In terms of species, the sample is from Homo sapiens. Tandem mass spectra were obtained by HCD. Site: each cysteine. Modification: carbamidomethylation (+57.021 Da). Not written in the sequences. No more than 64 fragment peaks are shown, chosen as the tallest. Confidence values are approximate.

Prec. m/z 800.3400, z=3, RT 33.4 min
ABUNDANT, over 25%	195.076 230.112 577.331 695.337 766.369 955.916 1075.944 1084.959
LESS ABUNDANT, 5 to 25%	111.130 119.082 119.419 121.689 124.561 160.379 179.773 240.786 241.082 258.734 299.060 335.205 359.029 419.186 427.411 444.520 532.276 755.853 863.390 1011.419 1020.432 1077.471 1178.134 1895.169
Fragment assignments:
y3 +RED 419.186
y5 +YL 695.337
y6 +A 766.369
y16^2 955.916
y17^2 +E 1020.432
y18^2 +E 1084.959
b2 +TQ 230.112
Proposed peptide: TQEEGEERAESEQEAYLRED picked at isotope +1 (fairly high, 85%)
Modified residues: none; Chemical formula: C96H148N28O44; Monoisotopic mass: 2397.0204 Da; Bonds covered: 6 of 19; From protein: Diablo IAP-binding mitochondrial protein (DIABLO, Q9NR28); Position in protein: 220-239; Protein's organism: Homo sapiens; Residues the ladder does not order: T1-Q2, G5-E14, Y16-L17, R18-D20